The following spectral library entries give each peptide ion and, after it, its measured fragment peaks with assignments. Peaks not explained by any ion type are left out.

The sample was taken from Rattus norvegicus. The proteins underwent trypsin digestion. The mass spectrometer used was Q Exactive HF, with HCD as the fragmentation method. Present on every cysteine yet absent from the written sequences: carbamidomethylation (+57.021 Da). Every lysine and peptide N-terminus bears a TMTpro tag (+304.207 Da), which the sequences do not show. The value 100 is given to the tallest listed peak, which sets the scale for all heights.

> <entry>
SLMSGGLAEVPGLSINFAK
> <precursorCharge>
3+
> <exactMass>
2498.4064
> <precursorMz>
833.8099
MZ Abundance label
1250.744 9.7 y9
1249.673 5.8 b10
1150.609 24.9 b9
1021.568 15.2 b8
983.585 6.4 y6
950.530 24.0 b7
922.535 7.6 a7
896.551 4.9 y5
837.446 100.0 b6
783.469 22.8 y4
780.424 8.8 b5
723.404 9.5 b4
669.425 17.6 y3
636.371 25.5 b3
522.357 36.3 y2
505.330 22.2 b2
468.279 4.9 int PGLSI
451.320 61.2 y1
392.246 10.0 b1
355.197 9.7 int PGLS
315.166 4.8 int SIN
305.214 20.0 tag ion
268.165 11.5 int PGL
228.134 4.5 int IN
201.123 7.8 int LS
201.087 12.6 int AE
173.129 4.8 int LS-CO
171.113 5.6 int GL
155.082 26.9 int PG
120.081 41.5 immonium F
//
Posterior probability: 99%

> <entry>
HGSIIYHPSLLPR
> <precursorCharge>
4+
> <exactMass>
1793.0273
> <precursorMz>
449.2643
MZ Abundance label
982.547 8.3 y8
819.484 8.9 y7
812.495 14.3 b5
699.411 34.7 b4
682.425 83.9 y6
681.400 9.5 b4-H2O
671.416 12.9 a4
664.414 8.4 y6-H2O
586.327 52.9 b3
585.372 100.0 y5
568.317 21.5 b3-H2O
567.362 6.4 y5-H2O
558.332 8.2 a3
499.295 9.1 b2
498.340 33.5 y4
442.273 22.6 b1
414.278 11.1 a1
385.256 15.8 y3
368.229 10.2 y3-NH3
350.209 25.5 b4^2
341.716 7.1 y6^2
341.204 24.0 b4-H2O^2
305.214 40.0 tag ion
301.129 17.2 int YH
298.176 23.7 int PSL
293.667 65.4 b3^2
284.662 39.2 b3-H2O^2
280.165 18.1 int PSL-H2O
273.134 12.8 int YH-CO
272.172 37.9 y2
255.145 65.1 y2-NH3
250.151 21.5 b2^2
235.119 11.7 int HP
221.640 58.2 b1^2
201.123 13.0 int SI
185.092 20.3 int PS
175.119 38.8 y1
173.129 17.9 int SI-CO
167.082 16.6 int PS-H2O
158.093 11.8 y1-NH3
157.097 17.6 int PS-CO
136.076 50.6 immonium Y
//
Posterior probability: 99%

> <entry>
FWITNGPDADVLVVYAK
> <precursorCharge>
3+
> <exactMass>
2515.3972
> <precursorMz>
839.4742
MZ Abundance label
1421.703 8.0 b10
1023.558 25.5 b6
1005.547 7.2 b6-H2O
966.536 32.3 b5
948.526 6.8 b5-H2O
883.556 9.6 y5
852.494 41.1 b4
834.484 8.8 b4-H2O
784.489 24.9 y4
751.446 92.0 b3
723.453 7.0 a3
685.420 58.3 y3
638.362 57.9 b2
610.368 10.6 a2
522.357 60.8 y2
452.283 45.5 b1
451.320 100.0 y1
424.288 6.6 a1
399.151 38.8 int PDAD
305.214 28.8 tag ion
284.124 13.9 int PDA
270.108 14.3 int GPD
216.098 7.8 int TN
213.160 8.7 int VL
213.087 17.9 int PD
185.165 11.1 int VL-CO
159.092 10.7 immonium W
136.076 28.4 immonium Y
120.081 38.2 immonium F
//
Posterior probability: 99%

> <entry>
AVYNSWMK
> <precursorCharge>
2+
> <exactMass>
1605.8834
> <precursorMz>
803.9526
MZ Abundance label
1132.575 5.5 y6
969.516 5.8 y5
855.473 16.1 y4
839.460 18.5 b5
821.447 5.8 b5-H2O
811.464 4.4 a5
768.440 7.5 y3
752.428 17.6 b4
724.433 3.8 a4
638.385 20.8 b3
610.389 9.9 a3
582.361 23.1 y2
475.321 51.9 b2
451.320 64.2 y1
447.326 12.8 a2
388.162 3.9 int NSW
376.252 100.0 b1
365.146 3.3 int YNS
348.257 29.8 a1
305.215 55.4 tag ion
278.114 4.0 int YN
159.092 9.9 immonium W
136.076 8.6 immonium Y
//
Posterior probability: 99%